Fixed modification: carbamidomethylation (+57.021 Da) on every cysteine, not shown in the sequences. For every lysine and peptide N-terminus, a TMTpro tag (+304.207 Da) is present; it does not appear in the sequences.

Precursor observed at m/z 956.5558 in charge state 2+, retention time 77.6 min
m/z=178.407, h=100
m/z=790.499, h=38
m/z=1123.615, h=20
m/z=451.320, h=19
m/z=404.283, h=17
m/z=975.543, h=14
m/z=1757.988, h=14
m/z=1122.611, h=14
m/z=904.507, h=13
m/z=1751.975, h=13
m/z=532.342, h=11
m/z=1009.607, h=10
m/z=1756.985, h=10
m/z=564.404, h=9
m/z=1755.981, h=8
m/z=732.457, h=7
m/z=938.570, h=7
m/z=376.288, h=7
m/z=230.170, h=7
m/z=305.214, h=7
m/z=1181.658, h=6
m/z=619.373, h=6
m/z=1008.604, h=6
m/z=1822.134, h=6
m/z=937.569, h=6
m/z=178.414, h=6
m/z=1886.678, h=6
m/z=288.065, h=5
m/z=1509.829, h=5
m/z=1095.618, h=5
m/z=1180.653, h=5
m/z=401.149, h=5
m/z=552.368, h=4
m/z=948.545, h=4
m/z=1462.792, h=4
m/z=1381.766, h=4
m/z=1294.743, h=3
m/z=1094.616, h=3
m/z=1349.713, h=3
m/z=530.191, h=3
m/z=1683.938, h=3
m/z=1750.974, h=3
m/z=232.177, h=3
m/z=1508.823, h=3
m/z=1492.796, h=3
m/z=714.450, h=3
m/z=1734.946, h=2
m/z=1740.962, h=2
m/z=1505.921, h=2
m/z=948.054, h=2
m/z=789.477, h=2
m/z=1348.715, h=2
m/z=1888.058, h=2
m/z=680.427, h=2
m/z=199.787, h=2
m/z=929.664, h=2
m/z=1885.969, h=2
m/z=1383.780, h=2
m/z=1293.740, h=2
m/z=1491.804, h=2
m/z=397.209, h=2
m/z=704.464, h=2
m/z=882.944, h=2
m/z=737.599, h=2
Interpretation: VQSLGDAFPELK (confidence 0.99)
Chemical formula: C75[13C]14H144N16[15N]4O25; Calculated monoisotopic mass: 1911.0963 Da; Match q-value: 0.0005; Neutral mass: 1911.097 Da; Peptide ends: one end was not made by the enzyme
Peak assignments:
m/z=178.407, h=100, ion=unassigned
m/z=790.499, h=38, ion=y(4)
m/z=1123.615, h=20, ion=unassigned
m/z=451.320, h=19, ion=y(1)
m/z=404.283, h=17, ion=b(1)
m/z=975.543, h=14, ion=b(7)
m/z=1757.988, h=14, ion=unassigned
m/z=1122.611, h=14, ion=b(8)
m/z=904.507, h=13, ion=b(6)
m/z=1751.975, h=13, ion=unassigned
m/z=532.342, h=11, ion=b(2)
m/z=1009.607, h=10, ion=unassigned
m/z=1756.985, h=10, ion=unassigned
m/z=564.404, h=9, ion=y(2)
m/z=1755.981, h=8, ion=unassigned
m/z=732.457, h=7, ion=b(4)
m/z=938.570, h=7, ion=y(5) M+1
m/z=376.288, h=7, ion=a(1)
m/z=230.170, h=7, ion=unassigned
m/z=305.214, h=7, ion=tag ion
m/z=1181.658, h=6, ion=y(8) M+1
m/z=619.373, h=6, ion=b(3)
m/z=1008.604, h=6, ion=y(6)
m/z=1822.134, h=6, ion=unassigned
m/z=937.569, h=6, ion=y(5)
m/z=178.414, h=6, ion=unassigned
m/z=1886.678, h=6, ion=unassigned
m/z=288.065, h=5, ion=unassigned
m/z=1509.829, h=5, ion=unassigned
m/z=1095.618, h=5, ion=unassigned
m/z=1180.653, h=5, ion=y(8)
m/z=401.149, h=5, ion=unassigned
m/z=552.368, h=4, ion=unassigned
m/z=948.545, h=4, ion=unassigned
m/z=1462.792, h=4, ion=unassigned
m/z=1381.766, h=4, ion=unassigned
m/z=1294.743, h=3, ion=unassigned
m/z=1094.616, h=3, ion=a(8)
m/z=1349.713, h=3, ion=b(10) M+1
m/z=530.191, h=3, ion=unassigned
m/z=1683.938, h=3, ion=unassigned
m/z=1750.974, h=3, ion=unassigned
m/z=232.177, h=3, ion=unassigned
m/z=1508.823, h=3, ion=y(11)
m/z=1492.796, h=3, ion=y(11)-NH3 M+1
m/z=714.450, h=3, ion=b(4)-H2O
m/z=1734.946, h=2, ion=unassigned
m/z=1740.962, h=2, ion=unassigned
m/z=1505.921, h=2, ion=unassigned
m/z=948.054, h=2, ion=unassigned
m/z=789.477, h=2, ion=b(5)
m/z=1348.715, h=2, ion=b(10)
m/z=1888.058, h=2, ion=unassigned
m/z=680.427, h=2, ion=unassigned
m/z=199.787, h=2, ion=unassigned
m/z=929.664, h=2, ion=unassigned
m/z=1885.969, h=2, ion=unassigned
m/z=1383.780, h=2, ion=unassigned
m/z=1293.740, h=2, ion=y(9)
m/z=1491.804, h=2, ion=y(11)-NH3
m/z=397.209, h=2, ion=unassigned
m/z=704.464, h=2, ion=a(4)
m/z=882.944, h=2, ion=unassigned
m/z=737.599, h=2, ion=unassigned

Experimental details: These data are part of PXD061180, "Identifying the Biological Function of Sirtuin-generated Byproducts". The specimen is from Homo sapiens. The sample: strain: HCT116; material: cell lysate; extract: soluble fraction after 48-58 °C heat gradient; multiplexed treatments: water control, O-acetyl-ADP-ribose, ADP-ribose, nicotinamide, NAD, AMP (1 mM each). Proteins were proteolysed with trypsin. Instrument: Orbitrap Fusion Lumos, HCD.